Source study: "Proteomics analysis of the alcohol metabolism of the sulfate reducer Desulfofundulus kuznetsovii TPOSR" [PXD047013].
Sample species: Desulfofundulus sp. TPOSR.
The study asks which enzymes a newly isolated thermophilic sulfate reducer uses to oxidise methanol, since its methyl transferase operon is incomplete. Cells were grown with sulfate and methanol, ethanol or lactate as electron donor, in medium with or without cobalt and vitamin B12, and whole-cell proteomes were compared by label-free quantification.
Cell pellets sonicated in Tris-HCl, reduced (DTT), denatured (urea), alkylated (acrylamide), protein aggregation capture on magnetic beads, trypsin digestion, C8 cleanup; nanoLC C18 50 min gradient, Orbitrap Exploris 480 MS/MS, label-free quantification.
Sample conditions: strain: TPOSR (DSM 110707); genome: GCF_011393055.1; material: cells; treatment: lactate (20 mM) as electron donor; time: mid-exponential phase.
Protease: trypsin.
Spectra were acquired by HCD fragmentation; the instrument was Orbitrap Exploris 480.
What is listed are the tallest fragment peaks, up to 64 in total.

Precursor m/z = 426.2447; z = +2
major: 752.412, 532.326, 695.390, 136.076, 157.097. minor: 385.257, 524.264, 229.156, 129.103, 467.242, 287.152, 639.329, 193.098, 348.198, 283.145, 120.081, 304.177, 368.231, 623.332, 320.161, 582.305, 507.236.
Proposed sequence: VGYFRPI
P(correct): 99%
Modifications: none; Chemical formula: C42H62N10O9; Theoretical neutral mass: 850.4701 Da; Observed mass: 850.475 Da; Specificity: one end was not made by the enzyme
Fragment assignments:
229.156 y2
385.257 y3
532.326 y4
695.390 y5
348.198 y5^2
752.412 y6
157.097 b2
320.161 b3
623.332 b5
368.231 y3-NH3
129.103 a2
304.177 int FR
467.242 int YFR
524.264 int GYFR
120.081 immonium F
136.076 immonium Y